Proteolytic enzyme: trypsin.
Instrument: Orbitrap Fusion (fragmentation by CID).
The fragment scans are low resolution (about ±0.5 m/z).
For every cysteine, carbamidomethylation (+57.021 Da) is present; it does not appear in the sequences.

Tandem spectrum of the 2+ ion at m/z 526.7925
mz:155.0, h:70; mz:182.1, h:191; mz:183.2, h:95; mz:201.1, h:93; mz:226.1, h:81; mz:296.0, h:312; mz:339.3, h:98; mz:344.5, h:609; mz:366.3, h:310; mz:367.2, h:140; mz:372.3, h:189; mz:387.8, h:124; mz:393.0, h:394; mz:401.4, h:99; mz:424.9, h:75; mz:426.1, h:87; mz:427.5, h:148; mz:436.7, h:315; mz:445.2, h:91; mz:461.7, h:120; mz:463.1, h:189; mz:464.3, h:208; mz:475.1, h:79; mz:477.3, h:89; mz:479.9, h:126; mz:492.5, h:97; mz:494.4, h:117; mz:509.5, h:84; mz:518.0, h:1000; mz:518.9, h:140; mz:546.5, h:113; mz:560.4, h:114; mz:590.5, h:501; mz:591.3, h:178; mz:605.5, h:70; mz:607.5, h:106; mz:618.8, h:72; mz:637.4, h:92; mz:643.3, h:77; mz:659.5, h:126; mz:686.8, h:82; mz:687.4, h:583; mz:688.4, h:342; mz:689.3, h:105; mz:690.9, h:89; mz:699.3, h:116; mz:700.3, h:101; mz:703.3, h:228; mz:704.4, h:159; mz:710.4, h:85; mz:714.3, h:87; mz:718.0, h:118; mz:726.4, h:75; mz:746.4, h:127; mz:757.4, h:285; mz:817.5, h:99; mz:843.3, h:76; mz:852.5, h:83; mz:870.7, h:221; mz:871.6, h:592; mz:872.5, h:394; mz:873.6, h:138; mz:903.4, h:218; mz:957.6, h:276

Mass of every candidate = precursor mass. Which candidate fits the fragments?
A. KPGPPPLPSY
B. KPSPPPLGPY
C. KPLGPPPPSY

The answer is C, KPLGPPPPSY.

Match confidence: almost certain
Fragment matches: 182.1 y1, 226.1 b2, 296.0 b6++, 339.3 b3, 344.5 b7++, 366.3 y3, 393.0 b8++, 518.0 precursor-H2O++, 560.4 y5, 590.5 b6, 591.3 b6 iso1, 659.5 a7, 687.4 b7, 688.4 b7 iso1, 714.3 y7, 871.6 b9, 872.5 b9 iso1